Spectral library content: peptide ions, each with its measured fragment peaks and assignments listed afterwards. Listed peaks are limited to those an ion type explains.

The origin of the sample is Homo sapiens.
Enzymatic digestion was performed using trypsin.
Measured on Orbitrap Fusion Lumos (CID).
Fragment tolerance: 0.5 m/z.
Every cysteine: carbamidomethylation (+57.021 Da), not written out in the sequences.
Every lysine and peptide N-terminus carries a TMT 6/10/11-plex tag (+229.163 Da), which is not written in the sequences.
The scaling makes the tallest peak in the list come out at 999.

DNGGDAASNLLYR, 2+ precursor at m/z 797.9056
321.16 34 y2-NH3
338.23 22 y2
345.19 123 b1
431.32 33 a2
434.25 27 y3-NH3
459.30 56 b2
516.38 64 b3
564.37 44 y4
661.50 24 y5-NH3
671.38 41 b5-NH3
678.48 33 y5
688.41 892 b5
747.50 24 y6-H2O
759.40 126 b6
789.26 566 precursor-H2O^2+
830.48 116 b7
836.57 76 y7
907.66 999 y8
917.54 52 b8
1004.64 39 y9-H2O
1022.61 44 y9
1031.54 131 b9
1079.63 52 y10
1136.59 123 y11
1144.66 141 b10
1233.68 29 y12-NH3
1250.71 277 y12
1257.79 158 b11
1420.74 134 b12
How sure: very high

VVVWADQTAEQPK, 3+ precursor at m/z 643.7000
376.35 66 y1
473.37 999 y2
474.37 320 y2 iso1
527.38 74 b3
528.37 32 b3 iso1
556.05 185 b8-H2O^2+
565.14 280 b8^2+
584.36 31 y3-NH3
591.69 673 b9-H2O^2+
665.22 407 b10^2+
713.52 60 b4
729.34 177 b11^2+
730.48 118 y4
731.56 61 y4 iso1
784.55 69 b5
1027.70 49 b7
1199.67 42 b9
How sure: very high

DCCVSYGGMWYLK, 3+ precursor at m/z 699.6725
376.33 692 y1
377.28 153 y1 iso1
420.00 141 y4^2+
489.42 894 y2
490.41 292 y2 iso1
505.33 76 b2
565.10 591 b8^2+
630.59 352 b9^2+
652.49 688 y3
653.48 350 y3 iso1
723.77 999 b10^2+
764.45 264 b4
765.44 158 b4 iso1
804.83 236 b11^2+
838.57 242 y4
851.46 49 b5
1014.52 58 b6
1128.56 99 b8
1259.60 209 b9
How sure: very high

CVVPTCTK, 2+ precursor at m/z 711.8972
362.22 45 a1
376.30 74 y1
390.22 156 b1
461.29 85 a2
477.45 46 y2
489.35 337 b2
560.40 74 a3
588.42 659 b3
637.43 44 y3
703.12 313 precursor-H2O^2+
738.41 42 y4
835.56 999 y5
934.59 239 y6
1033.66 97 y7
1047.62 59 b7
How sure: very high